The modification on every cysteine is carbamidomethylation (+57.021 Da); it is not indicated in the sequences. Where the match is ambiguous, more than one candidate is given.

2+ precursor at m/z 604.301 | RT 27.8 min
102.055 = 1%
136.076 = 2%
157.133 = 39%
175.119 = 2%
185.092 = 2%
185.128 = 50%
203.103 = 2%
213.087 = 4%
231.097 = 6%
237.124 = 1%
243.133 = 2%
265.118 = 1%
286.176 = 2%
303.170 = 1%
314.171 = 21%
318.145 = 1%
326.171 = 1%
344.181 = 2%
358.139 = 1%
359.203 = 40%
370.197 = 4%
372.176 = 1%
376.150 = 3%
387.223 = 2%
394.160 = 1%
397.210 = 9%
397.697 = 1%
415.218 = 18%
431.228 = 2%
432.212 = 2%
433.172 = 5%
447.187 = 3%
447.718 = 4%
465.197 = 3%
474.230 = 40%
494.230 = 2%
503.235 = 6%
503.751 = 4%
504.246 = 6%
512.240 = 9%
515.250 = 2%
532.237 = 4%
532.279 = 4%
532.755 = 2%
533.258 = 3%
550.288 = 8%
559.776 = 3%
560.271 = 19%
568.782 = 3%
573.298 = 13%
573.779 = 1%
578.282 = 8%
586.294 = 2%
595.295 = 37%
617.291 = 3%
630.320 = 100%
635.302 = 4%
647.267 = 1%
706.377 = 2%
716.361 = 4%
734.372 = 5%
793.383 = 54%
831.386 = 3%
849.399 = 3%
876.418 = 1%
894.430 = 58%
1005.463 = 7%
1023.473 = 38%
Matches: {"ALETYGVDPSR": "99%"}
Modifications: none; Molecular formula: C52H82N14O19; Theoretical neutral mass: 1206.5881 Da; Measured neutral mass: 1206.587 Da; Order not fixed by the main ion series: P9-S10
Fragment matches:
630.320 y6
894.430 y8
793.383 y7
185.128 b2
359.203 y3
474.230 y4
157.133 a2
1023.473 y9
595.295 precursor-H2O 2+
314.171 b3
560.271 b5-H2O
415.218 b4
573.298 y5
512.240 y9 2+
397.210 b4-H2O
578.282 b5
550.288 a5
1005.463 y9-H2O
231.097 ET internal
503.235 y9-H2O 2+
734.372 b7
213.087 DP internal
447.718 y8 2+
635.302 b6
716.361 b7-H2O
376.150 ETY-H2O internal
617.291 b6-H2O
849.399 b8
559.776 y10-H2O 2+
831.386 b8-H2O
568.782 y10 2+
136.076 imm(Y)
243.133 LE internal
286.176 a3
344.181 LET internal
203.103 ET-CO internal
175.119 y1
185.092 PS internal
387.223 a4
706.377 a7
326.171 LET-H2O internal
876.418 y8-H2O
394.160 ETY internal
102.055 imm(E)
237.124 TY-CO internal
265.118 TY internal

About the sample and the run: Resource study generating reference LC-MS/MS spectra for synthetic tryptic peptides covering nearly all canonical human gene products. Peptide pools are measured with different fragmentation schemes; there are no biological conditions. Recorded for this sample: run type: standard. Fragmentation used: HCD. Material: synthetic peptides.